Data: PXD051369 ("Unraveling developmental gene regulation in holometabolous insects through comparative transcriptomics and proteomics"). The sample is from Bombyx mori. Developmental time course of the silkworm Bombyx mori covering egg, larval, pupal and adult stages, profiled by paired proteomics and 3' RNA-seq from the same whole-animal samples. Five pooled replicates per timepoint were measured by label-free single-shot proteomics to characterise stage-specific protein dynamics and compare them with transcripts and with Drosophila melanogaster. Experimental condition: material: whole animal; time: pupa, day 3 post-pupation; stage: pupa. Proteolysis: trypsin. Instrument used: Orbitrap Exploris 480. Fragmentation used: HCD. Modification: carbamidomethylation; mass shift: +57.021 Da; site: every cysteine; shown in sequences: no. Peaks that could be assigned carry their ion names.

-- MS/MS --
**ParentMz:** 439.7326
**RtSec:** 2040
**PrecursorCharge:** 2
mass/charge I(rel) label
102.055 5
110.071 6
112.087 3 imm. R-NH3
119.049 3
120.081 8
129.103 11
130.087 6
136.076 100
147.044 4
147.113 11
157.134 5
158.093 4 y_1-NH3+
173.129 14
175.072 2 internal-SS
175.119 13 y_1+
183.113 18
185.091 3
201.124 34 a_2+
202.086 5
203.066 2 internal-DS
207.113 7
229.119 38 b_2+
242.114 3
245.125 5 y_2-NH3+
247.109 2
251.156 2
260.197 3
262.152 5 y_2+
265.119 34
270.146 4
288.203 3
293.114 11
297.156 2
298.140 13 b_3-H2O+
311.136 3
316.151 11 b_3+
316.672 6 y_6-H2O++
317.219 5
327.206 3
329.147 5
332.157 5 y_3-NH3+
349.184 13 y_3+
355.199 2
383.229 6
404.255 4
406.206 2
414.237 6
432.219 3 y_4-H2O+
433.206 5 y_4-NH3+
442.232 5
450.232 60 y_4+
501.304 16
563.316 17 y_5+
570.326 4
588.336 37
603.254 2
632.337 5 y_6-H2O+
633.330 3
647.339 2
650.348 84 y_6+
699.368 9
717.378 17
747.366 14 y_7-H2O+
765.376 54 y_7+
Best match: LDSLTSSR
Confidence in the match: secure
Alternative assignments: none close
Theoretical neutral mass: 877.4505 Da | Mass error: +0.2 ppm | Share of listed intensity explained: 50% | Order not shown by the fragments: none
Looks chimeric with: YESPSGIK [z=2] - y_1+ = 147.113, y_2+ = 260.197, b_2+ = 293.114, y_3+ = 317.219, y_4+ = 404.255, y_5+ = 501.304, y_6+ = 588.336, y_7+ = 717.378